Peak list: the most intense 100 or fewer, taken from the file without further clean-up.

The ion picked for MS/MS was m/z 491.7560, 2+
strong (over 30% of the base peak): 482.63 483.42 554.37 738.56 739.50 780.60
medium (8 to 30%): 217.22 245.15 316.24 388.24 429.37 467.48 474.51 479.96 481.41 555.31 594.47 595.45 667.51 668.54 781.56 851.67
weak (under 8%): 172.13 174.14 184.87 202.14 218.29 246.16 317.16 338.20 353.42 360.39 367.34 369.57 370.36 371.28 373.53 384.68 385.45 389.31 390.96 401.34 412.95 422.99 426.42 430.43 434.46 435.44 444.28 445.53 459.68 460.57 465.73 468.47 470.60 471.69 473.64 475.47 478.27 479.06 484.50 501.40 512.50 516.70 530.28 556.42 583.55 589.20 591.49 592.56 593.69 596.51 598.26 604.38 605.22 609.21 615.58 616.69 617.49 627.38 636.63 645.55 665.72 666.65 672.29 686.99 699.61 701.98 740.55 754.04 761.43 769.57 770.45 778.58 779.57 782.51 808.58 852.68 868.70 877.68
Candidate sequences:
1. MLALSEYR, 0.99
Modifications: none
Mass error: +2.1 ppm
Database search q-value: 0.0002
Protein match: AAA+ ATPase domain-containing protein (SELMODRAFT_157152, D8RG14)
Protein's organism: Selaginella moellendorffii
Neutral mass: 981.497 Da
Fragment ions:
* 217.22 = a2
* 245.15 = b2
* 316.24 = b3
* 338.20 = y2
* 429.37 = b4
* 430.43 = b4 13C
* 467.48 = y3
* 468.47 = y3 13C
* 482.63 = parent-H2O²⁺
* 554.37 = y4
* 555.31 = y4 13C
* 645.55 = b6
* 667.51 = y5
* 668.54 = y5 13C
* 738.56 = y6
* 739.50 = y6 13C
* 851.67 = y7
* 852.68 = y7 13C

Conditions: The material is from Selaginella moellendorffii. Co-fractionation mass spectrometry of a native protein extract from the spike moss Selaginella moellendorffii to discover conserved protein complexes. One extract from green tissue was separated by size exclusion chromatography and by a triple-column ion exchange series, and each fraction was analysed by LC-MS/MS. Sample conditions: run type: fraction series; material: green tissue; extract: native protein extract, size exclusion chromatography; fraction: SEC fraction 04. For digestion, trypsin was used. Measurements were performed with Orbitrap Fusion Lumos as the instrument. Fragment m/z values are accurate only to about 0.5.